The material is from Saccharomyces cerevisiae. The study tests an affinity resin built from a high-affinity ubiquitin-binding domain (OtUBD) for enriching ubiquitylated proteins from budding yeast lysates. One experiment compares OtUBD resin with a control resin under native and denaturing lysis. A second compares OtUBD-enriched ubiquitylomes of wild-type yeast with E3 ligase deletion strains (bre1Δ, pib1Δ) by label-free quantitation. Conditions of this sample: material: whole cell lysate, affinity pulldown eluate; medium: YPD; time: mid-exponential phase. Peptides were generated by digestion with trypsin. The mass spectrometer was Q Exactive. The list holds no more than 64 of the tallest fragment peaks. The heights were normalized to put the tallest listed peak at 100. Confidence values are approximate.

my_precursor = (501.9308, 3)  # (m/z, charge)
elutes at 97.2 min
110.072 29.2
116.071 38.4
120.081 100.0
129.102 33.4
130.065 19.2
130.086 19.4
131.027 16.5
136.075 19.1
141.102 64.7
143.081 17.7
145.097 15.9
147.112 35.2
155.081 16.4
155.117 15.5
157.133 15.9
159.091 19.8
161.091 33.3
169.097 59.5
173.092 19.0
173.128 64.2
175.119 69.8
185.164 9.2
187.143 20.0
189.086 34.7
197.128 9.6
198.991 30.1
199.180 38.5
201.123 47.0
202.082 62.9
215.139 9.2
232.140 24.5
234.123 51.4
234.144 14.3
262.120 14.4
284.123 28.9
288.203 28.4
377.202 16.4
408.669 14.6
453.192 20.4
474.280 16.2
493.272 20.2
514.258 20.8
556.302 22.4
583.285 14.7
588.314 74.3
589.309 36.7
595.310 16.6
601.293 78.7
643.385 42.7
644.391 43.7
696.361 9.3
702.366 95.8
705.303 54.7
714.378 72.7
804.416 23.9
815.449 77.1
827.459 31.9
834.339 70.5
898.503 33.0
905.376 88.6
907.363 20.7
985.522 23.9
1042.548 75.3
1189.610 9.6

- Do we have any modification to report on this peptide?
  None to report.

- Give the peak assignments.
  y1 147.112
y3 377.202
y4 514.258
y5 601.293
y6 714.378
y7 827.459
y8 898.503
y9 985.522
y9++ 493.272
y10 1042.548
y11 1189.610
y11++ 595.310
b2 201.123
y1-H2O 129.102
y1-NH3 130.086
y5-H2O 583.285
y6-H2O 696.361
a2 173.128
immonium H 110.072
immonium F 120.081

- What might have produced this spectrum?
  1. LSNFGSALLSHTEK, probability 0.99

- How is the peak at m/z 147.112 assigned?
  The ion observed at m/z 147.112 is y1. It represents the last residue (K), charge 1+.

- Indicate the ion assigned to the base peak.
  Peak m/z 120.081 -> immonium F: the immonium ion of phenylalanine.

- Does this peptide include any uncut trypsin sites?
  There are none.